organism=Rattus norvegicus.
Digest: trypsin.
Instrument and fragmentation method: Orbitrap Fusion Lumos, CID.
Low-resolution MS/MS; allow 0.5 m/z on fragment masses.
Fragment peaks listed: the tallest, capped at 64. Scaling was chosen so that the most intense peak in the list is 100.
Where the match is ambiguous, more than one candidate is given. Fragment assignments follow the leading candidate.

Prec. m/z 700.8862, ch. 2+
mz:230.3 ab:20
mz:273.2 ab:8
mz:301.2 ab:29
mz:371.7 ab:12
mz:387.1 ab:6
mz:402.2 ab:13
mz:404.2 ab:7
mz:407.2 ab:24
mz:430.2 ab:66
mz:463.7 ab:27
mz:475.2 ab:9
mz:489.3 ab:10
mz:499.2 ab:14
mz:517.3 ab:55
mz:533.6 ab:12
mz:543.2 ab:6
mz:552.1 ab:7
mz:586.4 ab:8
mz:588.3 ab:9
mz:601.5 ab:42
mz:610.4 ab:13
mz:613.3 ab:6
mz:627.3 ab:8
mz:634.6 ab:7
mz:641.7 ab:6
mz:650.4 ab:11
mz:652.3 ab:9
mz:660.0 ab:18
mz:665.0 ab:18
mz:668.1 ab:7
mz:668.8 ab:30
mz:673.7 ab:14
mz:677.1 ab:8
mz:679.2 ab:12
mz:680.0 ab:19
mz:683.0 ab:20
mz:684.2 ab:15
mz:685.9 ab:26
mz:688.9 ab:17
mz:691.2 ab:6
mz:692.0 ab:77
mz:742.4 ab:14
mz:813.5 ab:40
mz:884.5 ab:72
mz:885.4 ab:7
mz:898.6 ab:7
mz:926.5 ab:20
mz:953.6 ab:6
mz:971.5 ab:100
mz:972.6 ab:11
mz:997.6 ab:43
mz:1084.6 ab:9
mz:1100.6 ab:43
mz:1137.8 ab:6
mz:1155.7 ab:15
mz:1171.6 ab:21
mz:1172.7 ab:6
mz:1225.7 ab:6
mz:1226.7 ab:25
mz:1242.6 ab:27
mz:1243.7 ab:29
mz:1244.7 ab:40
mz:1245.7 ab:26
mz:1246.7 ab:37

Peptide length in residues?
The peptide has 12 residues.

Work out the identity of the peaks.
273.2 = a1, 301.2 = b1, 387.1 = y4-NH3, 402.2 = a2, 404.2 = y4, 430.2 = b2, 475.2 = y5, 489.3 = a3, 499.2 = b3-H2O, 517.3 = b3, 586.4 = a4, 588.3 = y6, 692.0 = parent-H2O++, 742.4 = b5, 813.5 = b6, 884.5 = y9, 885.4 = y9 13C, 898.6 = a7, 926.5 = b7, 953.6 = y10-H2O, 971.5 = y10, 972.6 = y10 13C, 997.6 = b8, 1084.6 = b9, 1100.6 = y11, 1155.7 = b10, 1226.7 = b11

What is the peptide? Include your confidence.
[+229.1629]-AESPQALASAAR (almost certain, 99%)